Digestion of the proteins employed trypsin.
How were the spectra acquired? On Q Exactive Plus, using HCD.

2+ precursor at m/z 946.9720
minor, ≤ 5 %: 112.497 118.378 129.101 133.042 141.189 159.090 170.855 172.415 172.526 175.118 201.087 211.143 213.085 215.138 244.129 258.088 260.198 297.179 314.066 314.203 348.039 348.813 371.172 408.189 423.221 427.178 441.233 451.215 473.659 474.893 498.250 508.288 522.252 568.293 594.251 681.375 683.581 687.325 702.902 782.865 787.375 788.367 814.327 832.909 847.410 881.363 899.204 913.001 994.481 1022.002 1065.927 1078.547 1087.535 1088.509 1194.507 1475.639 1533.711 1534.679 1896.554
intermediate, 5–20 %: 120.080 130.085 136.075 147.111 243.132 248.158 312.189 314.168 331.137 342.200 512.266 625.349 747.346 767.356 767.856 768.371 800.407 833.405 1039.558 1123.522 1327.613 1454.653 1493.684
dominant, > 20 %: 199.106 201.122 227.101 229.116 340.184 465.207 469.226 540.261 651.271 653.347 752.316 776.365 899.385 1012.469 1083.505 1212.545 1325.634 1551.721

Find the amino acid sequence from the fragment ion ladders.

Since the precursor at m/z 946.9720 has charge 2+, its neutral mass is 1891.929 Da.

y-ion series, C-terminus onward, starting at 19.018 (water plus a proton):
y1 147.111: +128.093 = K
y2 248.158: +101.047 = T
y3 408.189: +160.031 = C(+57.02)
y4 465.207: +57.018 = G
y5 594.251: +129.044 = E
y6 651.271: +57.020 = G
y7 752.316: +101.045 = T
y8 899.385: +147.069 = F
y9 1012.469: +113.084 = L/I
y10 1083.505: +71.036 = A
y11 1212.545: +129.040 = E
y12 1325.634: +113.089 = L/I
y14 1551.721: +226.087 = a gap that may be E + P (this step gives no order)
What is left from the last y ion to MH+: 341.22 = residues left unassigned

b ladder, read from the N-terminal end, beginning with a proton (1.007):
b2 229.116: +228.109 = a gap that may be D + L/I, or E + V, or M + P (this step gives no order)
b3 342.200: +113.084 = L/I
b5 568.293: +226.093 = a gap that may be E + P (this step gives no order)
b6 681.375: +113.082 = L/I

These steps get as far as <228.109>L<226.093>LEALFTGEGC[+57.0215]TK, leaving the gaps open. Any L could be I.

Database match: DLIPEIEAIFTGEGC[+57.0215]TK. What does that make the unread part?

DL weighs 228.111, for the gap of 228.109.
PE weighs 226.095, for the gap of 226.093.
Whole peptide: calculated 1891.924 Da, measured 1891.929.

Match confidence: secure, 99%
Labelled peaks: b2 229.12 | y8 899.39 | internal PE 227.10 | y14 1551.72 | y14 2+ 776.37 | internal IPE 340.18 | y11 1212.55 | a2 201.12 | internal PEIEA 540.26 | y7 752.32 | y10 1083.51 | y9 1012.47 | y6 651.27 | y12 1325.63 | internal PEIE 469.23 | internal PE-CO 199.11 | y4 465.21 | internal PEIEAI 653.35 | b3 342.20 | imm. F 120.08 | y1 147.11 | y2 248.16 | y14-NH3 2+ 767.86 | y14-H2O 2+ 767.36 | internal EI 243.13 | internal IEA 314.17 | y1-NH3 130.09 | y14-H2O 1533.71 | y5 594.25 | a3 314.20 | b5 568.29 | internal EI-CO 215.14 | y1-H2O 129.10 | y3 408.19 | y15 2+ 832.91 | internal IP 211.14 | internal EA 201.09 | b6 681.38 | imm. C(cam) 133.04
Looks chimeric with: SGWAPC[+57.0215]IEFDTQGAVTR/2 at m/z 947.94, with y1 175.12 | b3 331.14 | y9 994.48 | y10 1123.52 | y13 1493.68